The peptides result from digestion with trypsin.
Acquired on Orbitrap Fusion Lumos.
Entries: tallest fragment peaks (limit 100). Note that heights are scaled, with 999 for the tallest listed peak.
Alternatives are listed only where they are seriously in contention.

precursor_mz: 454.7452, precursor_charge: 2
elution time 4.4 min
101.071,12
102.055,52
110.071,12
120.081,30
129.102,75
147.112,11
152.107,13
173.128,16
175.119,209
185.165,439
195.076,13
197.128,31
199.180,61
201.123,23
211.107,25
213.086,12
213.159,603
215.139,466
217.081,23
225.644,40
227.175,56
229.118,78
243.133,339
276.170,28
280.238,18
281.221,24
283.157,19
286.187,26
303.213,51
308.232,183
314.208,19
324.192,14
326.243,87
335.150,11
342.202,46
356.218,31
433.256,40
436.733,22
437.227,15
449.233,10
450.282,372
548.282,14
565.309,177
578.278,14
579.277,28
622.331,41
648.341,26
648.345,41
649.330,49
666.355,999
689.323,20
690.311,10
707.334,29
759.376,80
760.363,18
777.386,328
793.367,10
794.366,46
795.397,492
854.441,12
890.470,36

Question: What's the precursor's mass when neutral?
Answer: Take the m/z, subtract 1.00728, multiply what remains by 2, and you get 907.476 Da.

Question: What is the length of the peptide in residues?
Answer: 7 residues.

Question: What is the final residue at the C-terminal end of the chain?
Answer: Residue: arginine (R).

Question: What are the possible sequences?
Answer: LETDFKR
Probability: 0.99

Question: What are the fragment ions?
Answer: 175.119 -> y1 | 303.213 -> y2 | 450.282 -> y3 | 565.309 -> y4 | 283.157 -> y4++ | 666.355 -> y5 | 795.397 -> y6 | 243.133 -> b2 | 286.187 -> y2-NH3 | 433.256 -> y3-NH3 | 548.282 -> y4-NH3 | 648.345 -> y5-H2O | 649.330 -> y5-NH3 | 777.386 -> y6-H2O | 215.139 -> a2 | 217.081 -> internal TD | 276.170 -> internal FK | 102.055 -> imm. E | 120.081 -> imm. F

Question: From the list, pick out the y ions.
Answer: y1, y2, y3, y4, y5 and y6.